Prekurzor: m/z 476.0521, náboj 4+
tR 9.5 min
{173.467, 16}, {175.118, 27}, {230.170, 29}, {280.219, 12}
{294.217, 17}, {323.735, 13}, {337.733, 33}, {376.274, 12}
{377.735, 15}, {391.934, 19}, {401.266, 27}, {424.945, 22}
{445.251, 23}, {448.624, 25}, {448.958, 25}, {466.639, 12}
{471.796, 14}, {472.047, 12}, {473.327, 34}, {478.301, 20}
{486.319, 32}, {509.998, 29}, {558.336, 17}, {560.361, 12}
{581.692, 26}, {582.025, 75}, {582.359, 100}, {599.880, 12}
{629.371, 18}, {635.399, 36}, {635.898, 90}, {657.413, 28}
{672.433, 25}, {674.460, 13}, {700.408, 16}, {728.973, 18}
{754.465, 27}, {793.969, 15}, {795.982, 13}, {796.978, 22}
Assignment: [TMT6plex]-K[TMT6plex]K[TMT6plex]QEAALAAQR
Confidence in the match: high
Mods: a TMT 6/10/11-plex tag on the N-terminus, a TMT 6/10/11-plex tag on K1 and a TMT 6/10/11-plex tag on K2 | Calculated monoisotopic mass: 1900.1827 Da | Intensity explained: 36% | Bond coverage: 7 of 10 | Protein match: Protein Zds1 C-terminal domain-containing protein (CTHT_0043270, G0SAS0) | Residues: 842-852 | Protein's organism: Chaetomium thermophilum | Measured neutral mass: 1900.179 Da | Order not fixed by the main ion series: K2-E4, A9-Q10
Peak assignments:
ion	m/z
y1	175.118
y4	445.251
y5	558.336
y6	629.371
y7	700.408
b1^2+	294.217
b4^3+	401.266
b5^3+	424.945
b6^2+	672.433
b6^3+	448.624
b7^2+	728.973
b7^3+	486.319
b8^3+	509.998
precursor-NH3^4+	471.796
whole tag	230.170
b6^3+ isotope	448.958
precursor-NH3^4+ isotope	472.047

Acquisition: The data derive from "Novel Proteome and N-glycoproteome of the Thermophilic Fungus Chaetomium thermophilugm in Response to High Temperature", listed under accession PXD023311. Sampled organism(s): Thermochaetoides thermophila. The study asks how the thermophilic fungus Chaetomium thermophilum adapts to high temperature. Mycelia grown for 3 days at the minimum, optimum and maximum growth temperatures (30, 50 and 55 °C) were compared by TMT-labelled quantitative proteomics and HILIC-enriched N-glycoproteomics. Recorded for this sample: strain: CGMCC 3.17990; material: mycelium; medium: CCM medium; time: 3 days growth; temperature: 30, 50 and 55 °C mixed in one TMT set; fraction: 6. Proteolytic enzyme: trypsin. Fragmentation: HCD; instrument: Q Exactive Plus.